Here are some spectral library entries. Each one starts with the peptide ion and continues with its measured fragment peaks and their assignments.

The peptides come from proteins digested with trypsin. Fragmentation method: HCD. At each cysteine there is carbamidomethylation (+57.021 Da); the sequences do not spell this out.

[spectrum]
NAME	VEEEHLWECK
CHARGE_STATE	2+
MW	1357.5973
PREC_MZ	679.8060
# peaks
110.0718|58 (immonium H)
129.1026|78 (y1-18)
130.0866|33 (y1-17)
136.0760|32
147.1130|57 (y1)
175.1192|123
185.0923|72
201.1236|126 (a2)
204.1346|37
229.1186|117 (b2)
242.1502|33
279.1342|401
289.1333|31 (y2-18)
307.1438|184 (y2)
317.2181|30
338.1820|38
364.1510|40
396.1521|31 (int(EEH))
418.1751|40 (y3-18)
436.1857|33 (y3)
436.7079|31 (y6^2)
463.2183|58
589.3181|148
596.2673|46 (a5)
616.3418|999
621.2699|34 (y9-18^2)
622.2659|125 (y4)
624.2635|53 (b5)
630.2728|29 (y9^2)
635.3185|78
638.2776|28
661.3329|54
735.3496|98 (y5)
737.3495|70 (b6)
824.3547|37
872.4055|61 (y6)
917.5051|37
1006.4210|41
1052.4666|37 (b8)
1130.4951|52 (y8)
Reliability: 99%

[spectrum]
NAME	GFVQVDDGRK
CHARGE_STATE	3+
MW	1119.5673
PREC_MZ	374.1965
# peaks
110.0718|50
115.0869|50
117.1026|115
120.0811|999 (immonium F)
129.1025|158 (y1-18)
130.0865|78 (y1-17)
136.0759|174
143.0815|52
147.1129|141 (y1)
175.1192|121
177.1024|749 (a2)
182.1290|72
183.1131|180
200.1396|99 (int(VQ-28))
205.0974|107 (b2)
211.1079|129
213.7799|163
219.1494|130
228.1345|241 (int(VQ))
232.1405|129
243.1092|56
249.1598|96
260.1972|55
287.0067|62
288.0069|88
336.1593|70
347.1676|66
358.0676|127
360.2355|283 (y3)
400.2068|162 (y7-18^2)
400.6989|208 (y7-17^2)
462.1942|87
470.2726|138
475.2627|205 (y4)
502.2982|58
561.2626|107
590.2893|303 (y5)
689.3588|332 (y6)
800.3918|68 (y7-17)
817.4191|52 (y7)
Reliability: 99%

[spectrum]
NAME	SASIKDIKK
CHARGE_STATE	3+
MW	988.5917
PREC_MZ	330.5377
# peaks
110.0718|161
129.1026|999 (y1-18)
130.0866|262 (y1-17)
131.0818|696 (a2)
147.1130|273 (y1)
157.1338|99
159.0766|151 (b2)
173.1288|527
175.1192|152
185.1286|42
194.6497|103 (y3^2)
201.1239|72
209.1030|78
215.4209|243
226.1182|60
228.0982|45 (b3-18)
238.1246|333
242.1861|118
244.1293|73
246.1086|49 (b3)
257.1974|58 (y2-18)
262.1399|63
273.6428|142
275.2083|178 (y2)
302.2017|220
316.2107|47 (y5^2)
338.1825|236
357.2136|139 (int(IKD))
375.2231|61
388.2925|118 (y3)
416.2691|68 (y7^2)
444.2456|163 (int(SIKD))
475.2419|206
485.3081|120 (y4-18)
497.2735|47
503.3197|156 (y4)
515.2836|72
546.2789|206
557.3300|40
631.4144|289 (y5)
Reliability: 99%

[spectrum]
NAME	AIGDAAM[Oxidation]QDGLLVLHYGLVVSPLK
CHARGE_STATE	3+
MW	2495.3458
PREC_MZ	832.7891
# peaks
110.0717|218 (immonium H)
120.0809|208
129.1024|185 (y1-18)
130.0865|94 (y1-17)
136.0758|225 (immonium Y)
147.1128|206 (y1)
157.1337|999 (a2)
173.1284|228
175.1192|49
183.1496|87 (int(PL-28))
185.1286|216 (b2)
199.1808|45 (int(LL-28))
201.1235|125
211.1442|92 (int(PL))
227.1758|53 (int(LL))
242.1496|120 (b3)
244.0928|233 (int(QD))
244.1655|161
276.1008|79 (int(M[Oxidation]Q))
286.1395|78 (int(IGD))
297.1197|52
303.6585|92
315.1294|170 (int(GDAA))
332.1604|52
357.1769|124 (b4)
357.2500|353 (y3)
386.1670|108
444.2826|251 (y4)
532.2874|44
543.3508|116 (y5)
758.9377|88
812.5239|210 (y8)
917.5298|88 (y17-17^2)
975.5884|250 (y9)
1000.0660|44
1112.6475|268 (y10)
1225.7314|237 (y11)
1324.8022|82 (y12)
1325.8046|96 (y12 13C)
1437.8868|88 (y13)
Reliability: 99%

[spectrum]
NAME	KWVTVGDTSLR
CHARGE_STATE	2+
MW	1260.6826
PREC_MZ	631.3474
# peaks
110.0717|337
120.0811|264
129.1025|597
130.0864|148
136.0759|167
147.1129|192
159.0919|130 (immonium W)
175.1190|582 (y1)
201.1234|212
207.1242|205
214.1994|999
226.1187|197
235.1193|478
288.2036|321 (y2)
298.1552|153 (b2-17)
466.2608|154
476.2834|351 (y4)
479.7563|228
480.2562|389
488.7605|230
489.2616|387
515.7949|210
524.8003|437
529.2924|143
529.7909|356
538.2959|184
538.7968|380
581.3459|199
586.3325|133
595.3388|171
615.3093|135
621.8523|131
648.3289|186 (y6)
747.3970|136 (y7)
799.4228|126
848.4474|517 (y8)
947.5173|505 (y9)
998.5969|166
1026.5983|235
1133.5940|232 (y10)
Reliability: 99%

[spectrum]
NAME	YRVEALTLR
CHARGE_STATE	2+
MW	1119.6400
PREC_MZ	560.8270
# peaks
101.0713|109
110.0717|353
115.0869|71
120.0811|478
127.0869|69
129.1025|564
130.0866|131
131.0819|90
136.0759|999 (immonium Y)
147.1130|256
158.0926|141 (y1-17)
159.0917|73
169.1338|73
175.1192|629 (y1)
185.1650|73
197.1287|69
199.1805|211
201.1238|86
207.1131|134
215.1392|205
216.8582|210
226.1551|111
227.1749|85
254.1504|73
272.1721|173
273.1349|79
288.2031|117 (y2)
301.1302|168
303.1451|212 (b2-17)
396.2030|206
573.3726|98 (y5)
686.3409|68
702.4161|130 (y6)
732.4054|78 (b6)
757.3801|75
801.4828|194 (y7)
833.4537|94 (b7)
868.4119|69
918.5409|76
928.4859|168
Reliability: 99%